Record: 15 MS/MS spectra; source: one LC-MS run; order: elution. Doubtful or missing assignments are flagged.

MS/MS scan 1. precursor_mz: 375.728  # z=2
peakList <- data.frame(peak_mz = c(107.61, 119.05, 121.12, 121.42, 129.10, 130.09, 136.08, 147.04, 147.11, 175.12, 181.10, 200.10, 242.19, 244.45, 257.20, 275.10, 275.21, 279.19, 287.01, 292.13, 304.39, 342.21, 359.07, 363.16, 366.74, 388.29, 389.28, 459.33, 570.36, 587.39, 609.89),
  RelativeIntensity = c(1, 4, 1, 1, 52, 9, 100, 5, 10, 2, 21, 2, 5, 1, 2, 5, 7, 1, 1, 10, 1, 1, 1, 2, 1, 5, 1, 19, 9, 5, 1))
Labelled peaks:
147.11: y1
275.21: y2
388.29: y3
459.33: y4
587.39: y6
292.13: b3
363.16: b4
129.10: y1-H2O
130.09: y1-NH3
257.20: y2-H2O
570.36: y6-NH3
200.10: GAA internal
242.19: LK internal
136.08: Imm-Y
Rank 1: YGAALKK
Confidence: good, 90%
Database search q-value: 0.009 | Protein match: Reverse transcriptase domain-containing protein (PCOR1329_LOCUS56266, A0ABN9VDR4) | Order not shown by the fragments: G2-A3

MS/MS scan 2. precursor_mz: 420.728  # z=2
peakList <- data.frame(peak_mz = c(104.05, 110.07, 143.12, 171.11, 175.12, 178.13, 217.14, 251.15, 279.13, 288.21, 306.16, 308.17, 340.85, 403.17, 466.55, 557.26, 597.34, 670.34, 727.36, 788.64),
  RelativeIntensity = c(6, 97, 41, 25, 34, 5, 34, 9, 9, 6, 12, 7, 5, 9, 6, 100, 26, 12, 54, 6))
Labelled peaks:
175.12: y1
306.16: y2
557.26: y4
279.13: y4^2
670.34: y5
727.36: y6
171.11: b2
403.17: y3-NH3
143.12: a2
251.15: LH internal
104.05: Imm-M
110.07: Imm-H
Rank 1: LGLHNMR
Confidence: good, 85%
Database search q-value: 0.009 | Order not shown by the fragments: H4-N5

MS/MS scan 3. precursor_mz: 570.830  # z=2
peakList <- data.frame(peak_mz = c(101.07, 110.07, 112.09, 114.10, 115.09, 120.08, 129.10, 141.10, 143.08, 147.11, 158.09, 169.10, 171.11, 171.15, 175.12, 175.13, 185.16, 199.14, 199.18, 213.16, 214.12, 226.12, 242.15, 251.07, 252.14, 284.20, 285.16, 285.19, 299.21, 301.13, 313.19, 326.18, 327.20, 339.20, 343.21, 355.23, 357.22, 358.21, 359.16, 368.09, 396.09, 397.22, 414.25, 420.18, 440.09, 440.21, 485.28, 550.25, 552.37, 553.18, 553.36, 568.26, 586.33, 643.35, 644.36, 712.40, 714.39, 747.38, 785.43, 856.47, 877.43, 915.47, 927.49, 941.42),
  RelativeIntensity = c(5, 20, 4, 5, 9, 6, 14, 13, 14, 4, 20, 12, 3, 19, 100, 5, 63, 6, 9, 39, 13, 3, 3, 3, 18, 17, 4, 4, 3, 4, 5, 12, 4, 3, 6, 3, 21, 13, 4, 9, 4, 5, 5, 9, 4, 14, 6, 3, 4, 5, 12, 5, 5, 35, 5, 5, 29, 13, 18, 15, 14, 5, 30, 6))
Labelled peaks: none made
Rank 1: no peptide assigned

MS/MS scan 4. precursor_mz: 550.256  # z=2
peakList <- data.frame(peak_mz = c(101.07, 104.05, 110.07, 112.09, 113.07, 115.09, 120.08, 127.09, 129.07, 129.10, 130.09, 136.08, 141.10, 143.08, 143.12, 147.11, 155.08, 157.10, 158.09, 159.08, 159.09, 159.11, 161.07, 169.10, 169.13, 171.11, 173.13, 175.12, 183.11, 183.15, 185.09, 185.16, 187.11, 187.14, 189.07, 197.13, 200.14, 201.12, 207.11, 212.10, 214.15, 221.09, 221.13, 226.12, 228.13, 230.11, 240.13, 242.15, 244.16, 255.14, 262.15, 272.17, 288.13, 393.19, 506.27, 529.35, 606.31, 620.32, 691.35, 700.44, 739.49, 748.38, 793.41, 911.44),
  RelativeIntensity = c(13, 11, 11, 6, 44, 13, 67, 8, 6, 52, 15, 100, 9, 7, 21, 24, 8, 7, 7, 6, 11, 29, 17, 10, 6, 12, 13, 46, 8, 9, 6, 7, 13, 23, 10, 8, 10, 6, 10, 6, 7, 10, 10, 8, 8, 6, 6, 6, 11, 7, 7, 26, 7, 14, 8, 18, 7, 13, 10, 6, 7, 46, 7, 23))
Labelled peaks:
175.12: y1
262.15: y2
393.19: y3
506.27: y4
620.32: y5
691.35: y6
748.38: y7
911.44: y8
189.07: b2
158.09: y1-NH3
161.07: a2
104.05: Imm-M
112.09: Imm-R-NH3
136.08: Imm-Y
Rank 1: GMYGANIMSR
Confidence: firm, 99%
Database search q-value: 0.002 | Protein match: Rhodanese domain-containing protein (PCOR1329_LOCUS43293, A0ABN9TXI8) | Order not shown by the fragments: G1-M2

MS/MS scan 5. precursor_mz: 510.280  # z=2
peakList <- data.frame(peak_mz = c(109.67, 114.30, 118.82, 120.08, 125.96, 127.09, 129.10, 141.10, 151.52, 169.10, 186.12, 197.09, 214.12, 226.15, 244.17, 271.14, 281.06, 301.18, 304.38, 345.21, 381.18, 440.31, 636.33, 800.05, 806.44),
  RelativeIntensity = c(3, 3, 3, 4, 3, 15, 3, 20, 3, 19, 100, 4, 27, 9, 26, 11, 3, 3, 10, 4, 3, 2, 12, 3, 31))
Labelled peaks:
244.17: y2
345.21: y3
636.33: y6
806.44: y8
214.12: b2
271.14: b3
129.10: y1-H2O
226.15: y2-H2O
197.09: b2-NH3
186.12: a2
120.08: Imm-F
Rank 1: NVGLGFSTPK
Confidence: good, 90%
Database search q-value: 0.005 | Order not shown by the fragments: N1-V2, G5-S7, P9-K10

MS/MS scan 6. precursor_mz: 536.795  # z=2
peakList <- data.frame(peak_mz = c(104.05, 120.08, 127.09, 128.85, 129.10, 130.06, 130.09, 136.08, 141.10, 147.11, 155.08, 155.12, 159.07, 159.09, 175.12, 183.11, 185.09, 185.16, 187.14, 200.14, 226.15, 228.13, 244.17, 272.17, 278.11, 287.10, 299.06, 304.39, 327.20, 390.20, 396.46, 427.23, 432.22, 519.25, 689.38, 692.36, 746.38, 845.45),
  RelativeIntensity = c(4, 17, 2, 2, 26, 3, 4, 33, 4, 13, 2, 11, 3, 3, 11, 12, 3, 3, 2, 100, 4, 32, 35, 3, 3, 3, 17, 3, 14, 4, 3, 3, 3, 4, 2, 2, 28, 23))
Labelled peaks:
147.11: y1
244.17: y2
432.22: y4
519.25: y5
689.38: y7
746.38: y8
845.45: y9
228.13: b2
327.20: b3
129.10: y1-H2O
130.09: y1-NH3
226.15: y2-H2O
200.14: a2
104.05: Imm-M
Rank 1: NLVGGISGMPK
Confidence: good, 95%
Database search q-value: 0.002 | Order not shown by the fragments: N1-L2, G5-I6, G8-M9

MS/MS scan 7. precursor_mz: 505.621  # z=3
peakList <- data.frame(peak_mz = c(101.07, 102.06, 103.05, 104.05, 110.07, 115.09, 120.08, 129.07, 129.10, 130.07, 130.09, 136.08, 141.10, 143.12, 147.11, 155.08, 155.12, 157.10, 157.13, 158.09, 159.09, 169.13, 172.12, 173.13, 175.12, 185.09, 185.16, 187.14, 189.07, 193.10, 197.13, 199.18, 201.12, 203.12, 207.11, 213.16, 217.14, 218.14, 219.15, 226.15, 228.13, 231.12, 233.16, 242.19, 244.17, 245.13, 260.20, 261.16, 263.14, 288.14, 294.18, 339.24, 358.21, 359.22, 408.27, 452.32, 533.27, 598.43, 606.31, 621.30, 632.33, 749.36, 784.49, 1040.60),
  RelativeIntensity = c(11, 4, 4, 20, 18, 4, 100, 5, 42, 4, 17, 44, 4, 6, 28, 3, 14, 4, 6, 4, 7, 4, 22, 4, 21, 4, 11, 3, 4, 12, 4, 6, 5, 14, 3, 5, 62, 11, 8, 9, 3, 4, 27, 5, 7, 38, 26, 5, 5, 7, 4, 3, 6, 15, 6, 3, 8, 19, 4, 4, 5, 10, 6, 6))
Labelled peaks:
147.11: y1
260.20: y2
187.14: y3^2
598.43: y5
784.49: y7
1040.60: y10
245.13: b2
129.10: y1-H2O
130.09: y1-NH3
242.19: y2-H2O
217.14: a2
288.14: VMG internal
339.24: PKL internal
452.32: PKLL internal
101.07: Imm-Q
104.05: Imm-M
Rank 1: MIVMGAQADPKLLK
Confidence: good, 90%
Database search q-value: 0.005 | Protein match: Peridinin-chlorophyll a-binding protein (PCP, A0A2U8YM09) | Order not shown by the fragments: M1-I2, V3-M4, G5-Q7, A8-D9, P10-K11

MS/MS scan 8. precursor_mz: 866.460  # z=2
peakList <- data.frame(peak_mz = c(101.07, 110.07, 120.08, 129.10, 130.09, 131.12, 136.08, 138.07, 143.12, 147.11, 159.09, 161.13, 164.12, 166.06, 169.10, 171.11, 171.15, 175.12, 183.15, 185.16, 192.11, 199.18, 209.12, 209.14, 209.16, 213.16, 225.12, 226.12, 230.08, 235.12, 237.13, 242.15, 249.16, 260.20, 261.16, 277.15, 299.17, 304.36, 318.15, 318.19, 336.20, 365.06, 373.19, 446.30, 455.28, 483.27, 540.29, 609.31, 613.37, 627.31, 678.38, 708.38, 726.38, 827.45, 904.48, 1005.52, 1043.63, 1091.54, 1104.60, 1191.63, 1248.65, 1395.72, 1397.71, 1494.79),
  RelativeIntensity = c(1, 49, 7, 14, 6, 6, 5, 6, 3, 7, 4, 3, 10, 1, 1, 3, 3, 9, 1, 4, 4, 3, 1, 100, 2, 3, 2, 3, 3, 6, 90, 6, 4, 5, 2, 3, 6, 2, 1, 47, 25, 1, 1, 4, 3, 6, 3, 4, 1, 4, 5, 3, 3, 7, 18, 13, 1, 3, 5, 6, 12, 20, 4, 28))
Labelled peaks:
147.11: y1
237.13: b2
336.20: b3
483.27: b4
540.29: b5
627.31: b6
726.38: b7
827.45: b8
129.10: y1-H2O
130.09: y1-NH3
318.19: b3-H2O
609.31: b6-H2O
708.38: b7-H2O
209.14: a2
455.28: a4
110.07: Imm-H
120.08: Imm-F
Rank 1: HVVFGSVTEGMDVVKK
Confidence: fair, 80%

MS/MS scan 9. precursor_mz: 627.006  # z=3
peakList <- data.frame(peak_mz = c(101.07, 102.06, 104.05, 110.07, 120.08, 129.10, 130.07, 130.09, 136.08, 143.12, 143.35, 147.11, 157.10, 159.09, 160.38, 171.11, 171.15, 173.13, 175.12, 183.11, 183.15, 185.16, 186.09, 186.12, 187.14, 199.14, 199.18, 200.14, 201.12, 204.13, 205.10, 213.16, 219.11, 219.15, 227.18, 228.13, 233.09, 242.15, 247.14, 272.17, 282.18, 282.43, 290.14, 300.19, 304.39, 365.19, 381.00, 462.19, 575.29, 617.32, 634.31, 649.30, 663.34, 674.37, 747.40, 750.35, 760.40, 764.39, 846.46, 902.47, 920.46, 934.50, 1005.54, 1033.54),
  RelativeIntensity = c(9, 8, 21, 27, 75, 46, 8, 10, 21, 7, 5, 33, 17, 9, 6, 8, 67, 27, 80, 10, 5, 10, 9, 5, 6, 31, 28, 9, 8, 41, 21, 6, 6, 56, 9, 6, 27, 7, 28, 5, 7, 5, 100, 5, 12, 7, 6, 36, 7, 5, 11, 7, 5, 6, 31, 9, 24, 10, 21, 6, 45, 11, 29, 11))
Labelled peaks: none made
Rank 1: none found

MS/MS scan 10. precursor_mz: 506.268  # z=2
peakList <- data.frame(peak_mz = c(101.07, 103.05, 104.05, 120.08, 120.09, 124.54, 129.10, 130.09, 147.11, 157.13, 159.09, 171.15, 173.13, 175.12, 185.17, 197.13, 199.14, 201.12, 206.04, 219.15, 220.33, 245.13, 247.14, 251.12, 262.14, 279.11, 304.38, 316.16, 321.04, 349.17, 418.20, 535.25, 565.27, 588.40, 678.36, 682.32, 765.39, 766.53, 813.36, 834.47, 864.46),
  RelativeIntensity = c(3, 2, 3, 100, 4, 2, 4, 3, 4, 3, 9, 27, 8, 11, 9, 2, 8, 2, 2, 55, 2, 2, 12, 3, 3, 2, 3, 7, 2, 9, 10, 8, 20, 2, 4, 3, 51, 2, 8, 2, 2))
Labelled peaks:
175.12: y1
418.20: y4
565.27: y5
678.36: y6
765.39: y7
864.46: y8
247.14: b2
316.16: b3-H2O
219.15: a2
173.13: SL-CO internal
201.12: SL internal
120.08: Imm-F
Rank 1: FVSLFGGER
Confidence: good, 90%
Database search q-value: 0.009 | Protein match: Selenoprotein O (PCOR1329_LOCUS43550, A0ABN9TZ74) | Order not shown by the fragments: G6-E8

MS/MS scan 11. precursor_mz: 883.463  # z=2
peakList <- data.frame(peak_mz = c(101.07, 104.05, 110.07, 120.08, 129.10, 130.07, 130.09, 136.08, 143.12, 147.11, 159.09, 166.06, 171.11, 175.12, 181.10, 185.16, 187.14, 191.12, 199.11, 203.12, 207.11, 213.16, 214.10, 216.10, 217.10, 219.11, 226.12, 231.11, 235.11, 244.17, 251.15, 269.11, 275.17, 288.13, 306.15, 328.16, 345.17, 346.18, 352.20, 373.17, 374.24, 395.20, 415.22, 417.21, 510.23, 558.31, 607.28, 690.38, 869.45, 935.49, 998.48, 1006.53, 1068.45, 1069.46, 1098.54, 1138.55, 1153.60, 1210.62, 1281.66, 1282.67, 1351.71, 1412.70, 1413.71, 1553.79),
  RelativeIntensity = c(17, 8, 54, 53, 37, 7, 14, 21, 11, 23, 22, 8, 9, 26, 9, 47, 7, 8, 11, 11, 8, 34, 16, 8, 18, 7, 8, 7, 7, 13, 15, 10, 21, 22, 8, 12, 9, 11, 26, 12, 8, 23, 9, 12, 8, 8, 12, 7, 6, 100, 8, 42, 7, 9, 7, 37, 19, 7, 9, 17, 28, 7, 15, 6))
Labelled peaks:
175.12: y1
935.49: y9
1006.53: y10
1153.60: y11
1351.71: y13
213.16: b2
415.22: b4
1098.54: b11-H2O
185.16: a2
288.13: SAF-H2O internal
306.15: SAF internal
328.16: PTF-H2O internal
346.18: PTF internal
417.21: PTFA internal
120.08: Imm-F
Rank 1: LVSDPTFAPSTVSAFAR
Confidence: good, 90%
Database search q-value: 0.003 | Protein match: ADP,ATP carrier protein (PCOR1329_LOCUS45007, A0ABN9U403) | Order not shown by the fragments: L1-V2, S3-D4, P5-T6, P9-A16

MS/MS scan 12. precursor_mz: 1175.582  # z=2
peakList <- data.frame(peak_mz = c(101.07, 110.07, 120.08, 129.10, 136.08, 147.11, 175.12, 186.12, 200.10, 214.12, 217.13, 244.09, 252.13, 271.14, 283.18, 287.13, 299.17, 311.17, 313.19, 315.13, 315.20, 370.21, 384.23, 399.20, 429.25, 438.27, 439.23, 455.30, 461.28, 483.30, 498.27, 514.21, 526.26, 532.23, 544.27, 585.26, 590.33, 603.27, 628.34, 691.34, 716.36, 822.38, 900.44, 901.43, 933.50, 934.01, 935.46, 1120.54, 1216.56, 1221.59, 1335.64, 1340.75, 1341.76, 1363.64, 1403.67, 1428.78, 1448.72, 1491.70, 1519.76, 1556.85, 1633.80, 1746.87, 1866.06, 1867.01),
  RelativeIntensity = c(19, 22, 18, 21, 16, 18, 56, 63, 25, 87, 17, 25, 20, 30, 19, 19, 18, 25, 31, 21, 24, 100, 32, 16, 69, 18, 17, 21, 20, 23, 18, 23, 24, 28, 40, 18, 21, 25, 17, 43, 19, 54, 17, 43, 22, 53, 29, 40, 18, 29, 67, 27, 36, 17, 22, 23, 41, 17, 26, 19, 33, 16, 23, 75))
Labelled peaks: none made
Rank 1: no reliable match

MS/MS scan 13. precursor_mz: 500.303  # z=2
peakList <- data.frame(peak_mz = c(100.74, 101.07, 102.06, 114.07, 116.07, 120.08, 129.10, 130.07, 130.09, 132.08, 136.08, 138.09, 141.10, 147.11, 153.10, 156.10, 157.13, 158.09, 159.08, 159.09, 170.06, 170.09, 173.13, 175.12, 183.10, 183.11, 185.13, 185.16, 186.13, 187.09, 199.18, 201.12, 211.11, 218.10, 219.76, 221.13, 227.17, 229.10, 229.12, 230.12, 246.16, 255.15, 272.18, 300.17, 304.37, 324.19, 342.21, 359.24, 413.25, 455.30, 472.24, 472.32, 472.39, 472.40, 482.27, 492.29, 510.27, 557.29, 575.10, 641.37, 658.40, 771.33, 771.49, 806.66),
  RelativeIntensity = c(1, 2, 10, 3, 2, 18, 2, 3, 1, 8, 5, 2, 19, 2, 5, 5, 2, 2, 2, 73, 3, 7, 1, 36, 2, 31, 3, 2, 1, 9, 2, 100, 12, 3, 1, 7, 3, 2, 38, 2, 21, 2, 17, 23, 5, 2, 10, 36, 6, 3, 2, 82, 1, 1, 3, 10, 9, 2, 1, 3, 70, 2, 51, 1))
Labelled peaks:
175.12: y1
246.16: y2
359.24: y3
472.32: y4
658.40: y5
771.49: y6
229.12: b2
641.37: b5
158.09: y1-NH3
342.21: y3-NH3
455.30: y4-NH3
211.11: b2-H2O
324.19: b3-H2O
510.27: b4-H2O
102.06: a1
201.12: a2
157.13: LA-CO internal
185.13: LA internal
199.18: LL-CO internal
227.17: LL internal
272.18: LW-CO internal
300.17: LW internal
413.25: LWL internal
159.09: Imm-W
230.12: b2 iso1
Rank 1: EVLWLLAR
Confidence: firm, 98%
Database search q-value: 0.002 | Protein match: Reverse transcriptase domain-containing protein (PCOR1329_LOCUS18982, A0ABN9RA72) | Order not shown by the fragments: E1-V2

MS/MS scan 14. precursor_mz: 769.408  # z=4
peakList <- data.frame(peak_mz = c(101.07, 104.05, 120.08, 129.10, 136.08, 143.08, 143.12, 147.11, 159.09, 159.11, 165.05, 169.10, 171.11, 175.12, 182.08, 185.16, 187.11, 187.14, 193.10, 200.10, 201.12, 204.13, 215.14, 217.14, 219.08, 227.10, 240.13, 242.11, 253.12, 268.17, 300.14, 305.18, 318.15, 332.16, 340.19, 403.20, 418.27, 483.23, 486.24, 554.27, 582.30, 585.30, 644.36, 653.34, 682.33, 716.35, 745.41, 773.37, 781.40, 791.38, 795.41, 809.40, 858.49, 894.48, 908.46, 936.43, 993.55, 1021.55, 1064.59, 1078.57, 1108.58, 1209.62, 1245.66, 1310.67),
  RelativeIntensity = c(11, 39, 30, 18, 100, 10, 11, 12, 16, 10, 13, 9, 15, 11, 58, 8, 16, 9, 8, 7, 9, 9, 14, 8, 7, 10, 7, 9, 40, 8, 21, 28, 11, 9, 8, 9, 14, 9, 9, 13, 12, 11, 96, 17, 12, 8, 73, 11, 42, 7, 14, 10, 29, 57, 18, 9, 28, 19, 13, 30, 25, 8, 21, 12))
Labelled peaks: none made
Rank 1: no peptide assigned

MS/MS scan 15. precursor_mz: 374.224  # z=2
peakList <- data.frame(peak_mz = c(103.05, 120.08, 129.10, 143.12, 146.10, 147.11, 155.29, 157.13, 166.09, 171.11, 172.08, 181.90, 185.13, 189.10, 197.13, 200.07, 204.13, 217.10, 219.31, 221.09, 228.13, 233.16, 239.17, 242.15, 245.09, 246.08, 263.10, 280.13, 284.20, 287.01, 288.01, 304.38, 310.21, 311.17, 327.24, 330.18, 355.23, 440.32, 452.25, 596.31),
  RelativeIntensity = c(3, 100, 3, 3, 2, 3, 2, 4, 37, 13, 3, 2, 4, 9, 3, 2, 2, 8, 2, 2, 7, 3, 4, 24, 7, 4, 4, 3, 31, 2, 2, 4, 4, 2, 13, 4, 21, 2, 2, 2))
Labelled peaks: none made
Rank 1: unassigned

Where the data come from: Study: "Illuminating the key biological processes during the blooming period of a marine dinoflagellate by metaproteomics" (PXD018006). The analysed material came from Prorocentrum donghaiense. Sample details: material: cells (field phytoplankton); setting: coastal sea, dinoflagellate bloom area; extract: tryptic peptides, high-pH reversed-phase fraction. Proteins were cut into peptides with trypsin. Measured on Q Exactive HF (HCD).